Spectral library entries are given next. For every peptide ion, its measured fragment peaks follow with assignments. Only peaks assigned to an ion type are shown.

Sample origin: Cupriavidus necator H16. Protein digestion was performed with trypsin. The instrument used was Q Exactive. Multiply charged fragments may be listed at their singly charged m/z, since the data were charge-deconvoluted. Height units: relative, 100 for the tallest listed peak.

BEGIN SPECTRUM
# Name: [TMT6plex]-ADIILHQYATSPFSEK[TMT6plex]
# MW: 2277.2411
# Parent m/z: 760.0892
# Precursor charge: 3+
       ProductMz    Intensity [%]       assignment
==================================================
         110.072              100            Imm-H
         230.172               82        whole tag
         755.490               77              b5+
        1020.610               68              b7+
         642.405               52              b4+
         836.474               51              y5+
         376.278               48              y1+
         892.550               46              b6+
         529.320               30              b3+
         592.349               26              y3+
         136.077               24            Imm-Y
         416.237               24              b2+
         120.082               19            Imm-F
        1024.555               19              y7+
         923.508               14              y6+
        1095.592               14              y8+
         266.127               13      internal HQ
         505.319               11              y2+
         101.072               10            Imm-Q
        1258.656               10              y9+
         739.421               10              y4+
        1254.711               10              b9+
         301.209                9              b1+
         992.613                7              a7+
         614.407                7              a4+
         619.342                7         b9-NH3++
         273.214                6              a1+
         727.495                5              a5+
         501.326                5              a3+
         264.136                4   internal QY-CO
         864.552                4              a6+
         418.742                4             y5++
         185.093                4      internal SP
         669.378                4        b10-H2O++
         217.136                4   internal PF-CO
         102.056                4            Imm-E
         245.130                4      internal PF
         292.131                3      internal QY
         754.411                3    parent-NH3+++
END SPECTRUM
Estimated confidence: 99%

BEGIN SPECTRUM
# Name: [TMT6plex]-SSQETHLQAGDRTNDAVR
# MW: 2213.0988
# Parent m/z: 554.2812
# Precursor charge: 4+
       ProductMz    Intensity [%]       assignment
==================================================
         110.072              100            Imm-H
        1315.674               70             y12+
        1202.589               52             y11+
         175.120               46              y1+
         661.337               44              b4+
         230.171               41        whole tag
         762.384               41              b5+
         345.226               34              y3+
        1452.735               30             y13+
        1074.531               24             y10+
         899.445               23              b6+
         532.294               21              b3+
         831.446               17              y7+
        1869.891               16             b15+
         744.374               15          b5-H2O+
        1553.783               14             y14+
         633.344               14              a4+
        1185.565               13         y11-NH3+
         871.450               12              a6+
         881.435               10          b6-H2O+
         404.235               10              b2+
         158.093               10          y1-NH3+
         102.056                9            Imm-E
         734.389                8              a5+
         112.088                8        Imm-R-NH3
        1003.497                8              y9+
         718.355                8        y13-NH3++
         239.115                7      internal TH
         223.156                7   internal HL-CO
         216.099                7      internal SQ
         675.343                6              y6+
         101.072                6            Imm-Q
         251.151                6      internal HL
        1057.506                6         y10-NH3+
        1140.587                5              b8+
         317.203                5              b1+
         574.295                5              y5+
        1012.530                5              b7+
         274.188                4              y2+
         200.104                4      internal QA
         504.300                4              a3+
         242.151                4      internal LQ
         986.462                4          y9-NH3+
         514.284                3          b3-H2O+
         257.162                3          y2-NH3+
         211.120                3   internal TH-CO
         460.253                3              y4+
        1298.654                3         y12-NH3+
         592.793                3        y11-H2O++
END SPECTRUM
Estimated confidence: 99%

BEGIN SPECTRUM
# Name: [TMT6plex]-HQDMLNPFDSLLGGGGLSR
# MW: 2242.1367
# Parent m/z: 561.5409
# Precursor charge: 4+
       ProductMz    Intensity [%]       assignment
==================================================
         968.486              100              b6+
         603.324               63              y7+
         610.318               46              b3+
         741.359               34              b4+
         854.443               27              b5+
         716.409               23              y8+
         120.082               17            Imm-F
         360.158               17     internal PFD
         230.172               15        whole tag
         175.120               14              y1+
         546.303               12              y6+
        1065.541                9              b7+
         143.119                9   internal LG-CO
         171.114                7      internal LG
         245.129                7          y2-NH3+
         940.490                6              a6+
         447.190                6    internal PFDS
         367.232                6              b1+
         489.281                6              y5+
         110.072                6            Imm-H
         262.153                5              y2+
         713.365                5              a4+
        1327.631                4              b9+
         158.093                4          y1-NH3+
         586.297                4          y7-NH3+
         229.095                4    internal GGGG
         104.054                3            Imm-M
        1396.651                3         b10-H2O+
         201.125                3      internal SL
         432.259                3              y4+
         173.130                3   internal SL-CO
         115.051                3      internal GG
         951.462                2          b6-NH3+
         495.290                2              b2+
         203.068                2      internal DS
         228.136                2      internal LN
         359.174                2     internal MLN
         112.088                2        Imm-R-NH3
         212.104                2      internal NP
         101.072                2            Imm-Q
         183.114                2  internal SL-H2O
         172.073                2     internal GGG
         375.238                2              y3+
         598.296                1         b8-NH3++
END SPECTRUM
Estimated confidence: 99%